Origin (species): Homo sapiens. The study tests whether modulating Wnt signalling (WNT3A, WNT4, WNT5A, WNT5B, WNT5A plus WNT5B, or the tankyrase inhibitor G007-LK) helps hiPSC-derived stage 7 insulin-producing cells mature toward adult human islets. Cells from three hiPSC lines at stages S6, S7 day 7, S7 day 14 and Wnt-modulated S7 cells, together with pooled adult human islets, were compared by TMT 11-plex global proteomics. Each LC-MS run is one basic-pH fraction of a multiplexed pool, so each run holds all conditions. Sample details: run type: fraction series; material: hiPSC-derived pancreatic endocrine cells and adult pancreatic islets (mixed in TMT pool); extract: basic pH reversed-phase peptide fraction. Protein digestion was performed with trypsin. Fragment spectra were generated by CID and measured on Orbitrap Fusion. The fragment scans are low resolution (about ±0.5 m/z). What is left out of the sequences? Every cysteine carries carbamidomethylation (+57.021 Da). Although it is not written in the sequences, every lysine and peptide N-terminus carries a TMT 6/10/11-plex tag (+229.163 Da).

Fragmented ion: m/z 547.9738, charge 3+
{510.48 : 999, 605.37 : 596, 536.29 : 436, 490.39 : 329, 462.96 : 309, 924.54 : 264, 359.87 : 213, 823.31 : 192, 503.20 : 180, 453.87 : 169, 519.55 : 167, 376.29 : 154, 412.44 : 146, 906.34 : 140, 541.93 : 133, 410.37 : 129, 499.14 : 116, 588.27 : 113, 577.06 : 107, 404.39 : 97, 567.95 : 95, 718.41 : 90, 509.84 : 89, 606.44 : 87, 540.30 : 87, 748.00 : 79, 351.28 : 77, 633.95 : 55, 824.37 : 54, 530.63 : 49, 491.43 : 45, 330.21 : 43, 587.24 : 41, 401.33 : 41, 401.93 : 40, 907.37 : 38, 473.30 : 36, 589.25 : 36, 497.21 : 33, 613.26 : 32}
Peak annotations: {"y1": 376.29, "y2": 490.39, "y3": 605.37, "y4": 718.41, "y4^2+": 359.87, "y5^2+": 410.37, "y6^2+": 503.20, "b2": 540.30, "b4": 823.31, "b4^2+": 412.44, "b5": 924.54, "b5^2+": 462.96, "b6^2+": 519.55, "b7^2+": 577.06, "y2-17": 473.30, "y3-17": 588.27, "y5-18^2+": 401.33, "b5-18^2+": 453.87, "b6-18^2+": 510.48, "b7-18^2+": 567.95, "y2 isotope": 491.43, "y3-17 isotope": 589.25, "y3 isotope": 606.44, "b4 isotope": 824.37}
Suggested sequence: FYPWTIDNK
Match probability: 99%
Molecular formula: C74[13C]8H118N14[15N]2O19 | Calculated mass: 1640.8968 Da | Mass error: +1.7 ppm | Source protein: Alpha- and gamma-adaptin-binding protein p34 (AAGAB, Q6PD74) | Protein positions: 44-52 | Organism: Homo sapiens | Measured neutral mass: 1640.900 Da